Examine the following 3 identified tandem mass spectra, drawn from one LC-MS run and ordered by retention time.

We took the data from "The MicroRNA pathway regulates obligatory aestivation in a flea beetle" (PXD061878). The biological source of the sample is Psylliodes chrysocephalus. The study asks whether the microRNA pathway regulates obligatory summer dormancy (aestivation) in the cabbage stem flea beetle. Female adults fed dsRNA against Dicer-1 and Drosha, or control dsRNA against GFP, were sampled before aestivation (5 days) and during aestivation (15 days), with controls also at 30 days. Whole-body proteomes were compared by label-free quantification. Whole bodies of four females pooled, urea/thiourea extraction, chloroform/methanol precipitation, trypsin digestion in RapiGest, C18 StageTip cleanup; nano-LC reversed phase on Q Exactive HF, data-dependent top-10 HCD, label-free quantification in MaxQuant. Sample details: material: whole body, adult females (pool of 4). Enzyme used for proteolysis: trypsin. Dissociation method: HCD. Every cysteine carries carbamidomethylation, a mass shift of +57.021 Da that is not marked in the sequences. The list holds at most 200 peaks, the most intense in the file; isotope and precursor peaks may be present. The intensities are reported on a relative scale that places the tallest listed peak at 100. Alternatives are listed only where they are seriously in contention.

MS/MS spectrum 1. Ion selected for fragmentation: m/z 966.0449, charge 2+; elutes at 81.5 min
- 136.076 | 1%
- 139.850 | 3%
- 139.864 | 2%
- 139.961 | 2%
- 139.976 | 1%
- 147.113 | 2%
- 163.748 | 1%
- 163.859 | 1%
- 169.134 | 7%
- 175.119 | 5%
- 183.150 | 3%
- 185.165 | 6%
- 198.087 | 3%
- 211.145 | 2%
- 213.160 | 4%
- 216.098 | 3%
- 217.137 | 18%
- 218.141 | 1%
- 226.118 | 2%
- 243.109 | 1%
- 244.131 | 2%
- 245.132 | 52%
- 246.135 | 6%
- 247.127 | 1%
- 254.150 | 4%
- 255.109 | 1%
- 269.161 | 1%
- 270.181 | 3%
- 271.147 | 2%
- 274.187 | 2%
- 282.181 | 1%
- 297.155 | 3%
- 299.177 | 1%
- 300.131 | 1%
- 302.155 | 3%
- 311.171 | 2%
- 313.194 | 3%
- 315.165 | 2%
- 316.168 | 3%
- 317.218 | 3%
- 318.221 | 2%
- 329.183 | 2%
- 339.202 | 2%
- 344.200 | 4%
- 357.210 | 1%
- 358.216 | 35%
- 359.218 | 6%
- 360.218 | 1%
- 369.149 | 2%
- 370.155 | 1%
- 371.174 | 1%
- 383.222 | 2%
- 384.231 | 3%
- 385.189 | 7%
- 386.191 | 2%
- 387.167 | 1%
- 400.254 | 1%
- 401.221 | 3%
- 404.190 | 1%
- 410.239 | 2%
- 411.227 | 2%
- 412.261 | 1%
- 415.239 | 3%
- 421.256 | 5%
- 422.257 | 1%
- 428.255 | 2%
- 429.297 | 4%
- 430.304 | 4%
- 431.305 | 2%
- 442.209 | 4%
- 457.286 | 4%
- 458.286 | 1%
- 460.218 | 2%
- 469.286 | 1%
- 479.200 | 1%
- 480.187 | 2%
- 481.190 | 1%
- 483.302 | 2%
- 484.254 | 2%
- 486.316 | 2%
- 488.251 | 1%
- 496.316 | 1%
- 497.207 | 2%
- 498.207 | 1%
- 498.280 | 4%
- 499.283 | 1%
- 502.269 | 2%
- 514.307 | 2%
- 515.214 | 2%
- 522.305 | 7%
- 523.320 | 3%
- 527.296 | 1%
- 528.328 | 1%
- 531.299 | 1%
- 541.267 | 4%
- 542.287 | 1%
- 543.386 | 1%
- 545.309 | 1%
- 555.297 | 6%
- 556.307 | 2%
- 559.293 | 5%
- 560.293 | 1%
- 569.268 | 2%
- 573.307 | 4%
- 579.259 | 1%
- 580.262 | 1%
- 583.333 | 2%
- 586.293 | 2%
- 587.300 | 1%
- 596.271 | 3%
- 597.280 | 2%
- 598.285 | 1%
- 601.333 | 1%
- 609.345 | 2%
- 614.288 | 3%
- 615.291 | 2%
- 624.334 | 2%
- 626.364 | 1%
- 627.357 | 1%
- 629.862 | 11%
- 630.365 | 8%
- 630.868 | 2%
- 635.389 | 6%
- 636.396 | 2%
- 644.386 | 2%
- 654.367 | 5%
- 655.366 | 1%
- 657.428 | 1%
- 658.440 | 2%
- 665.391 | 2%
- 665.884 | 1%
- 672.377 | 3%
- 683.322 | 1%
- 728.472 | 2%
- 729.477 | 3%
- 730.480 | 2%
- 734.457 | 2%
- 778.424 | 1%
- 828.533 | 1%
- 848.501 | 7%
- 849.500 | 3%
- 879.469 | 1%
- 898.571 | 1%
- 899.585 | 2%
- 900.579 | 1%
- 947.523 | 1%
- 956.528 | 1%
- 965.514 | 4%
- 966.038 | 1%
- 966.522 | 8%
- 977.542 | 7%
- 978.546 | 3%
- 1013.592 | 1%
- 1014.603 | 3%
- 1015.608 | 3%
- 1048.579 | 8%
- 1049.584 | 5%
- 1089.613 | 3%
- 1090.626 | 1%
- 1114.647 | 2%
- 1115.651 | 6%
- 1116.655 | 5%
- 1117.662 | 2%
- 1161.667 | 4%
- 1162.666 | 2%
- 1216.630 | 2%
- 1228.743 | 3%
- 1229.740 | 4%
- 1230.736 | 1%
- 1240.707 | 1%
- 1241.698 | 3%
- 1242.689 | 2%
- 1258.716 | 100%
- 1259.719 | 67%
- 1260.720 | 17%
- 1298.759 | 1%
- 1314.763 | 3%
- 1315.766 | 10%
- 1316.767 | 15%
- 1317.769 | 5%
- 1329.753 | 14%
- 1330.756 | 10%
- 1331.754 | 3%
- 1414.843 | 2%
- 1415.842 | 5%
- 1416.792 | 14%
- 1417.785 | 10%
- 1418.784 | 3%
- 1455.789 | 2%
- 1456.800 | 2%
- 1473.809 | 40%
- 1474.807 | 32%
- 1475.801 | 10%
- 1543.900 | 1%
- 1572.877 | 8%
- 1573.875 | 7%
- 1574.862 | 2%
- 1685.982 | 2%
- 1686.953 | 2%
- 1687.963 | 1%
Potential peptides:
1. LMLVGSAPLAENVLTFVR via the M+1 peak (prob. 0.99)
Bond coverage: 16 of 17 | Protein's organism: Psylliodes chrysocephalus | Residues the ladder does not order: L1-M2
Peaks accounted for: y1 = 175.119; PL-CO internal = 183.150; LV-CO internal = 185.165; GSA-H2O internal = 198.087; PL internal = 211.145; LV internal = 213.160; GSA internal = 216.098; a2 = 217.137; a2 iso1 = 218.141; VGS-H2O internal = 226.118; VGS internal = 244.131; b2 = 245.132; b2 iso1 = 246.135; LVG internal = 270.181; y2 = 274.187; APL internal = 282.181; VGSA internal = 315.165; MLV internal = 344.200; b3 = 358.216; b3 iso1 = 359.218; MLVG internal = 401.221; PLAE internal = 411.227; y3 = 421.256; y3 iso1 = 422.257; b4 = 457.286; b4 iso1 = 458.286; b5 = 514.307; y4 = 522.305; b6-H2O = 583.333; b6 = 601.333; PLAENV internal = 624.334; y11++ = 629.862; y11++ iso1 = 630.365; y11++ iso2 = 630.868; y5 = 635.389; y5 iso1 = 636.396; a7 = 644.386; b7-H2O = 654.367; b7-H2O iso1 = 655.366; b7 = 672.377; y6 = 734.457; y15-NH3++ = 778.424; y7 = 848.501; y7 iso1 = 849.500; y8 = 977.542; y8 iso1 = 978.546; y9 = 1048.579; y9 iso1 = 1049.584; y10 = 1161.667; y10 iso1 = 1162.666; y11-H2O = 1240.707; y11-NH3 = 1241.698; y11 = 1258.716; y11 iso1 = 1259.719; y11 iso2 = 1260.720; y12 = 1329.753; y12 iso1 = 1330.756; y12 iso2 = 1331.754; y13 = 1416.792; y13 iso1 = 1417.785; y13 iso2 = 1418.784; y14-H2O = 1455.789; y14-H2O iso1 = 1456.800; y14 = 1473.809; y14 iso1 = 1474.807; y14 iso2 = 1475.801; y15 = 1572.877; y15 iso1 = 1573.875

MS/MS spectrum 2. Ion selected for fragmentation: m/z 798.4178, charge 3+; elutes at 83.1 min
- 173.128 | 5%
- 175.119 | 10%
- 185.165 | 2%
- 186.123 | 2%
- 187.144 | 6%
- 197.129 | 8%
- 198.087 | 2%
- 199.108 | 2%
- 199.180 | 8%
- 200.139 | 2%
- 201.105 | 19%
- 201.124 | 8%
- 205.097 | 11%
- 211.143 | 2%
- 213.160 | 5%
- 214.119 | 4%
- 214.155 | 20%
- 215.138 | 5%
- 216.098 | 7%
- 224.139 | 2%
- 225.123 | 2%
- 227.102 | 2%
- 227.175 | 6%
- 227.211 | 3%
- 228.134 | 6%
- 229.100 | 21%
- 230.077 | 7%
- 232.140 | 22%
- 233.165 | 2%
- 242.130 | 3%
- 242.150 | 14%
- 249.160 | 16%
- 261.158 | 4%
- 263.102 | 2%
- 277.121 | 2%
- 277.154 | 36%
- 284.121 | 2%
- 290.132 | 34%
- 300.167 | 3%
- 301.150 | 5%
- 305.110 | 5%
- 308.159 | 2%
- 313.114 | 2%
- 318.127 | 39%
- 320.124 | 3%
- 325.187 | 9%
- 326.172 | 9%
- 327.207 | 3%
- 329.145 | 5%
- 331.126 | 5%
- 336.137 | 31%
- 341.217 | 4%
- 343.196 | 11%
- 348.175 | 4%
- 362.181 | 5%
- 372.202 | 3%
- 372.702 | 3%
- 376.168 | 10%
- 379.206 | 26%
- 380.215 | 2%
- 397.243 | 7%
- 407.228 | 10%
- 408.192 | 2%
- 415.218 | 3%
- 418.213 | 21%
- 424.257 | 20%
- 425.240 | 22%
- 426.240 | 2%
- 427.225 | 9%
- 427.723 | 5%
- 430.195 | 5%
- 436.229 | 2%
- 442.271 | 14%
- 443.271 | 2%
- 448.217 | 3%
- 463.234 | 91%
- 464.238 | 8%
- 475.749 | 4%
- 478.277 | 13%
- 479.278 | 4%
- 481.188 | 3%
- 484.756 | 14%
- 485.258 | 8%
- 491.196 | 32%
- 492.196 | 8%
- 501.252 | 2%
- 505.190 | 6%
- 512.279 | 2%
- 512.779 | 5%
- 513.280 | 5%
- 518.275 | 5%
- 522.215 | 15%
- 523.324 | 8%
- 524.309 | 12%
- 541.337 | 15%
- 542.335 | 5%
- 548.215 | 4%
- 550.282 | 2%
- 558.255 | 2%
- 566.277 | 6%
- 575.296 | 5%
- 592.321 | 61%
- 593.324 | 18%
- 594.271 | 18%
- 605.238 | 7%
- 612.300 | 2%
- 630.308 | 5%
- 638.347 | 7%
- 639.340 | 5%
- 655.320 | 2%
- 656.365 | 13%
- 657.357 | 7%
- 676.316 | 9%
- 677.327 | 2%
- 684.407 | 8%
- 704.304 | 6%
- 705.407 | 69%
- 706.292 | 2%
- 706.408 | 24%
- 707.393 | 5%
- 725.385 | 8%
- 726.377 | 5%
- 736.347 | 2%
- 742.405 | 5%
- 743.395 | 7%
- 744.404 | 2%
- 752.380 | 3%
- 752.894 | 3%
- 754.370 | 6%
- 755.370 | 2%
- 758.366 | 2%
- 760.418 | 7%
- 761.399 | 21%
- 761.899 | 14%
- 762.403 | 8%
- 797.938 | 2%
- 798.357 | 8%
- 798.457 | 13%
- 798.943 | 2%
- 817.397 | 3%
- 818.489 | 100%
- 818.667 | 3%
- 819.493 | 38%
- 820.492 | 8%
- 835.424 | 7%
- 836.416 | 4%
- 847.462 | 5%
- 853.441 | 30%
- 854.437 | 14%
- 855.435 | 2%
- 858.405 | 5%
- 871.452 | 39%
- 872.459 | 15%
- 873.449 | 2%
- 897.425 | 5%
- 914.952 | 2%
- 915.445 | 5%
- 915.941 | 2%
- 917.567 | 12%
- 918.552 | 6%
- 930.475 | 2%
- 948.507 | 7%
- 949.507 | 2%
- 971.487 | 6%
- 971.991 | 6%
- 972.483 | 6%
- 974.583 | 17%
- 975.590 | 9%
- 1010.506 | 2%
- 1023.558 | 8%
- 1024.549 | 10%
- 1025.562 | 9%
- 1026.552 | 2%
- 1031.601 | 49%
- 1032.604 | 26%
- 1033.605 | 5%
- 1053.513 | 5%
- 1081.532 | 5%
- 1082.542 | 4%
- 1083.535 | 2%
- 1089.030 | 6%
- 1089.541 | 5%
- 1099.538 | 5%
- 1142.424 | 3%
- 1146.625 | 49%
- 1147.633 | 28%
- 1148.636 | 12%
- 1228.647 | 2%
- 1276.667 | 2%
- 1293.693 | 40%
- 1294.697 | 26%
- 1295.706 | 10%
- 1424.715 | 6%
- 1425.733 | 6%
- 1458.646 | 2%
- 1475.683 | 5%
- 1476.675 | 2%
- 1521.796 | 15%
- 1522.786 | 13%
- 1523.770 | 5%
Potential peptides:
1. QITVVDSQPMFDGGVLINVFGR via the M+1 peak (prob. 0.99)
Bond coverage: 20 of 21 | Protein's organism: Psylliodes chrysocephalus | Residues the ladder does not order: Q1-I2
Peaks accounted for: TV-CO internal = 173.128; y1 = 175.119; VL-CO internal = 185.165; NV-CO internal = 186.123; IT-CO internal = 187.144; IT-H2O internal = 197.129; SQ-H2O internal = 198.087; LI-CO internal = 199.180; IN-CO internal = 200.139; PM-CO internal = 201.105; TV internal = 201.124; FG internal = 205.097; VL internal = 213.160; NV internal = 214.119; a2 = 214.155; IT internal = 215.138; SQ internal = 216.098; b2-H2O = 224.139; b2-NH3 = 225.123; LI internal = 227.175; IN internal = 228.134; PM internal = 229.100; DGG internal = 230.077; y2 = 232.140; b2 = 242.150; FD internal = 263.102; DSQ-H2O internal = 313.114; FDG internal = 320.124; b3-H2O = 325.187; b3-NH3 = 326.172; DGGV internal = 329.145; DSQ internal = 331.126; LIN internal = 341.217; b3 = 343.196; y3-NH3 = 362.181; PMF internal = 376.168; y3 = 379.206; TVVD internal = 415.218; b4-H2O = 424.257; b4-NH3 = 425.240; b4-NH3 iso1 = 426.240; VDSQ internal = 430.195; b4 = 442.271; b4 iso1 = 443.271; y4 = 478.277; y4 iso1 = 479.278; PMFD internal = 491.196; PMFD internal iso1 = 492.196; b5-H2O = 523.324; b5-NH3 = 524.309; b5 = 541.337; b5 iso1 = 542.335; PMFDG internal = 548.215; y5-NH3 = 575.296; y5 = 592.321; y5 iso1 = 593.324; PMFDGG internal = 605.238; b6-H2O = 638.347; b6-NH3 = 639.340; b6 = 656.365; y6 = 705.407; y6 iso1 = 706.408; b7-H2O = 725.385; b7-NH3 = 726.377; b7 = 743.395; b7 iso1 = 744.404; y14-NH3++ = 752.894; y14++ = 761.399; y14++ iso1 = 761.899; y14++ iso2 = 762.403; y7 = 818.489; y7 iso1 = 819.493; y7 iso2 = 820.492; b8-H2O = 853.441; b8-H2O iso1 = 854.437; b8-H2O iso2 = 855.435; b8 = 871.452; b8 iso1 = 872.459; y8 = 917.567; y9 = 974.583; y9 iso1 = 975.590; y10 = 1031.601; y10 iso1 = 1032.604; y10 iso2 = 1033.605; b10-H2O = 1081.532; b10-H2O iso1 = 1082.542; b10 = 1099.538; y11 = 1146.625; y11 iso1 = 1147.633; y11 iso2 = 1148.636; y12-NH3 = 1276.667; y12 = 1293.693; y12 iso1 = 1294.697; y12 iso2 = 1295.706; y13 = 1424.715; b14-NH3 = 1458.646; b14 = 1475.683; b14 iso1 = 1476.675; y14 = 1521.796; y14 iso1 = 1522.786

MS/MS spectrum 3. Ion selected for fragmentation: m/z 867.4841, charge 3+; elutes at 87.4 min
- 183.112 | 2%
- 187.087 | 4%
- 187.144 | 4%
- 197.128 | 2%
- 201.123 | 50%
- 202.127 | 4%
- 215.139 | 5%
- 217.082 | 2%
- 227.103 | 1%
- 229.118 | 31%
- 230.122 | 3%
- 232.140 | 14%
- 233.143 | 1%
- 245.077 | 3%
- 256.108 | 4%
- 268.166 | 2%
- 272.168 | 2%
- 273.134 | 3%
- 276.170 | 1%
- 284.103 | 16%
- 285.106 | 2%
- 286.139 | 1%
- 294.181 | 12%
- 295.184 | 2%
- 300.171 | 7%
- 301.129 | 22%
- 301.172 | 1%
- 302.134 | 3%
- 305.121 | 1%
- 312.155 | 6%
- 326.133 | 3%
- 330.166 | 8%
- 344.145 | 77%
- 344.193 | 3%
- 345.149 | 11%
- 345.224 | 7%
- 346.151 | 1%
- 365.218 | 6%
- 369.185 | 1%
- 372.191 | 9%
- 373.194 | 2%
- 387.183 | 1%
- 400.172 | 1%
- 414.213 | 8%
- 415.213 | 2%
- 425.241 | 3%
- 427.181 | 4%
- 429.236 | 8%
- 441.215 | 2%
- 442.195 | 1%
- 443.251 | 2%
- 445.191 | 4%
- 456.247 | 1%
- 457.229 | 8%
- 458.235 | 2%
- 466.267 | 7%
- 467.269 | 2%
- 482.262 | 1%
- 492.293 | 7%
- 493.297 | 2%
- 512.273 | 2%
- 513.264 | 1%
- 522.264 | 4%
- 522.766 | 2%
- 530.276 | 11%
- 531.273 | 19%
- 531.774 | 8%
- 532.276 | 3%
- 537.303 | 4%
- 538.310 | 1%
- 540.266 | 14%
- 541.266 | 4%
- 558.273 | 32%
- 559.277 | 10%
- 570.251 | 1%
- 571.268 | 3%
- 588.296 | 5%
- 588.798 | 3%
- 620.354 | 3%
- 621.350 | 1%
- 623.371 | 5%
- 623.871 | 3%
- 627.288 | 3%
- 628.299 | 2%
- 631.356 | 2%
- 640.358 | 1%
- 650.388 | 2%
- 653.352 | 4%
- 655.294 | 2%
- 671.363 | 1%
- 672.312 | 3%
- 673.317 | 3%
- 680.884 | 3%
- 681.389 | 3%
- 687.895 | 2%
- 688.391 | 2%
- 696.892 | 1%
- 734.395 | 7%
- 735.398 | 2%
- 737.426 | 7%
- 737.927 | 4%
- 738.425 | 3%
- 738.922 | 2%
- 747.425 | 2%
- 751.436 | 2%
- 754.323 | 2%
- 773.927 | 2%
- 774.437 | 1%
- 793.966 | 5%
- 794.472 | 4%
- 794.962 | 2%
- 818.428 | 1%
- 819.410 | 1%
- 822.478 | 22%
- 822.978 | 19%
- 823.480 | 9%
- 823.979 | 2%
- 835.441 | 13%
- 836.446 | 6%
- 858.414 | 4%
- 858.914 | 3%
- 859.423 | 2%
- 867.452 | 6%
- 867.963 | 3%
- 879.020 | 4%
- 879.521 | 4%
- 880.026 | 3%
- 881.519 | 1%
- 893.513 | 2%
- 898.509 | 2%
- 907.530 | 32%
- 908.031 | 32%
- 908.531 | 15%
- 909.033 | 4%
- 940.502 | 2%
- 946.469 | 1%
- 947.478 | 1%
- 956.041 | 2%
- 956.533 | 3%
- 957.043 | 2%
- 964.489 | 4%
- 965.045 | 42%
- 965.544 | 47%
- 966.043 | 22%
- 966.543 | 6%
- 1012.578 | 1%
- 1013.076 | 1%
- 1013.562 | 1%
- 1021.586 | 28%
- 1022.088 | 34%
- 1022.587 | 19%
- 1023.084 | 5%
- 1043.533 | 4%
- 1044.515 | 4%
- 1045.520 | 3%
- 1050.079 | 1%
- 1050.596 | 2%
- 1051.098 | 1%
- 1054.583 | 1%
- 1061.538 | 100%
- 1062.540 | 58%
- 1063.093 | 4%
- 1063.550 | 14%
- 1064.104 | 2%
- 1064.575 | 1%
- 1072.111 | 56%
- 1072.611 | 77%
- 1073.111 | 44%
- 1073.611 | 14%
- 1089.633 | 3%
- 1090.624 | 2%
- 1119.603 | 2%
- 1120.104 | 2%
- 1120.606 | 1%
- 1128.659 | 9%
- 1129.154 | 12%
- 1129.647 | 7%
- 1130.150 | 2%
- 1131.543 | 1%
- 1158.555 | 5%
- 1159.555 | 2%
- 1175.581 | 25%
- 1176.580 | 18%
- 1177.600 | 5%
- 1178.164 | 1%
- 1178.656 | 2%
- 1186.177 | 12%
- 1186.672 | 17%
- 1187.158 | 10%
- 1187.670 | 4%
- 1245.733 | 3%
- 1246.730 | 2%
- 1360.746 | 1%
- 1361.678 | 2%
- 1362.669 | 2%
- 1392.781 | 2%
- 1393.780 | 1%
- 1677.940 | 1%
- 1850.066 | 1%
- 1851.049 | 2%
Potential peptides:
1. DLDITIDGLGLIDRPVAATLATAFK via the M+1 peak (prob. 0.99)
Bond coverage: 20 of 24 | Protein's organism: Psylliodes chrysocephalus | Residues the ladder does not order: D1-L2, L9-G10, P15-V16, F24-K25
Peaks accounted for: y3++ = 183.112; IT-CO internal = 187.144; PV internal = 197.128; a2 = 201.123; a2 iso1 = 202.127; IT internal = 215.139; b2 = 229.118; b2 iso1 = 230.122; PVA internal = 268.166; y2-H2O = 276.170; IDG internal = 286.139; y2 = 294.181; y2 iso1 = 295.184; DIT-H2O internal = 312.155; b3-H2O = 326.133; DIT internal = 330.166; b3 = 344.145; b3 iso1 = 345.149; b3 iso2 = 346.151; y3 = 365.218; a4 = 429.236; LDIT internal = 443.251; b4 = 457.229; b4 iso1 = 458.235; y4 = 466.267; y4 iso1 = 467.269; y5 = 537.303; y5 iso1 = 538.310; b5-H2O = 540.266; b5-H2O iso1 = 541.266; b5 = 558.273; b5 iso1 = 559.277; y12++ = 623.371; y12++ iso1 = 623.871; y6 = 650.388; b6-H2O = 653.352; b6 = 671.363; y13++ = 680.884; y13++ iso1 = 681.389; y14++ = 737.426; y14++ iso1 = 737.927; y14++ iso2 = 738.425; y14++ iso3 = 738.922; y7 = 751.436; y15++ = 793.966; y15++ iso1 = 794.472; y8 = 822.478; y8 iso1 = 823.480; y17++ = 879.020; y17++ iso1 = 879.521; y17++ iso2 = 880.026; y9 = 893.513; y18++ = 907.530; y18++ iso1 = 908.031; y18++ iso2 = 908.531; y18++ iso3 = 909.033; y19-H2O++ = 956.041; y19-NH3++ = 956.533; y19-NH3++ iso1 = 957.043; y19++ = 965.045; y19++ iso1 = 965.544; y19++ iso2 = 966.043; y19++ iso3 = 966.543; y20-H2O++ = 1012.578; y20-H2O++ iso1 = 1013.076; y20++ = 1021.586; y20++ iso1 = 1022.088; y20++ iso2 = 1022.587; y20++ iso3 = 1023.084; y21++ = 1072.111; y21++ iso1 = 1072.611; y21++ iso2 = 1073.111; y21++ iso3 = 1073.611; y11 = 1089.633; y22++ = 1128.659; y22++ iso1 = 1129.154; y22++ iso2 = 1129.647; y22++ iso3 = 1130.150; y23++ = 1186.177; y23++ iso1 = 1186.672; y12 = 1245.733; y12 iso1 = 1246.730